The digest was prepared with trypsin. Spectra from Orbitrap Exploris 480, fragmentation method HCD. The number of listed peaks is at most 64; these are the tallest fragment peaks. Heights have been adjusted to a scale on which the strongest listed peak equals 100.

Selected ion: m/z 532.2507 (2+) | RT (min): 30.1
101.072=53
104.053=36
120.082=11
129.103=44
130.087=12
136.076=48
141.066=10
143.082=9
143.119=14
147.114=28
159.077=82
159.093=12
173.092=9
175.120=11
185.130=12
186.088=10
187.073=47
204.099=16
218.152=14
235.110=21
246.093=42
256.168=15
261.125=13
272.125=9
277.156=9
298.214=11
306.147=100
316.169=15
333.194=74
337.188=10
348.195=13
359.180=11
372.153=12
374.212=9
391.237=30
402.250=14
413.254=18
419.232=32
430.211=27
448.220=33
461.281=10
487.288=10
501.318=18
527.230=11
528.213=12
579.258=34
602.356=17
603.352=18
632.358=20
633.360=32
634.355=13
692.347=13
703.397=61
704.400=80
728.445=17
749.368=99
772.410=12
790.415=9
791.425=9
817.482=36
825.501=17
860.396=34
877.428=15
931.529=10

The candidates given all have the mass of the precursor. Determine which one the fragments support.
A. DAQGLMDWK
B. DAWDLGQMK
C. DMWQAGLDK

Option A, DAQGLMDWK.

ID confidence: 99%
Identified fragments: 749.368 -> y6; 159.077 -> a2; 333.194 -> y2; 101.072 -> immonium Q; 187.073 -> b2; 129.103 -> y1-H2O; 104.053 -> immonium M; 860.396 -> y7-NH3; 579.258 -> y4; 448.220 -> y3; 147.114 -> y1; 430.211 -> y3-H2O; 877.428 -> y7; 316.169 -> y2-NH3; 692.347 -> y5; 130.087 -> y1-NH3; 159.093 -> immonium W; 372.153 -> b4
Likely co-fragmented peptide: MNIAMVGLGR, charge 2, m/z 531.28; its peaks: 175.120 -> y1; 246.093 -> b2; 402.250 -> y4; 501.318 -> y5; 632.358 -> y6; 703.397 -> y7